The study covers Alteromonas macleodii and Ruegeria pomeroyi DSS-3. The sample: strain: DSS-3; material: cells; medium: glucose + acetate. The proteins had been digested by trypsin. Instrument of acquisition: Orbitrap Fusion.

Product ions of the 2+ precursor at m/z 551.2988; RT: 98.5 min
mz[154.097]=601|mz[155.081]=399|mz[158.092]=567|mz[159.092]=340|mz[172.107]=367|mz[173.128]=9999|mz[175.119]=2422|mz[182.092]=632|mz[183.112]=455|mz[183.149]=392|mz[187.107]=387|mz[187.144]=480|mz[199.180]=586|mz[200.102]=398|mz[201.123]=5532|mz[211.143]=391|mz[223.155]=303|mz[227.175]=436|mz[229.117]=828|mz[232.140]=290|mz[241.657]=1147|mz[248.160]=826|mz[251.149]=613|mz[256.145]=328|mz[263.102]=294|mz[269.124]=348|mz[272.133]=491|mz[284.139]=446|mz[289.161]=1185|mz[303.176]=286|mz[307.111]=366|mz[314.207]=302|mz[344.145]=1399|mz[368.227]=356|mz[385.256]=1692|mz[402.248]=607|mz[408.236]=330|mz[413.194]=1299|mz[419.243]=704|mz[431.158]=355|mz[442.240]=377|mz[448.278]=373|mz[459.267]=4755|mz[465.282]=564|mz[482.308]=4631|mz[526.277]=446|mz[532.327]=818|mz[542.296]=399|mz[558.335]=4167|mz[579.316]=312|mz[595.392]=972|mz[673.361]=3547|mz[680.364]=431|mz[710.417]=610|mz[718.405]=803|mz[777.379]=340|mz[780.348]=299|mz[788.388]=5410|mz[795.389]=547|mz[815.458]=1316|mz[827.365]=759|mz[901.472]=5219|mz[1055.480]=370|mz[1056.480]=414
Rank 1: SLLDDVGLGGR (almost certain)
Molecular formula: C46H80N14O17 | Backbone bonds with an ion: 9 of 10 | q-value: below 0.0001 | Order not shown by the fragments: S1-L2
Peak annotations:
a(2): 173.128
b(2): 201.123
y(8): 788.388
y(9): 901.472
y(5): 459.267
y(6): 558.335
y(7): 673.361
y(1): 175.119
LDD internal: 344.145
y(3): 289.161
LD internal: 229.117
y(4): 402.248
LL-CO internal: 199.180
y(1)-NH3: 158.092
y(3)-NH3: 272.133
b(2)-H2O: 183.112
LL internal: 227.175
prec-H2O++: 542.296
y(5)-NH3: 442.240
b(3): 314.207
y(2): 232.140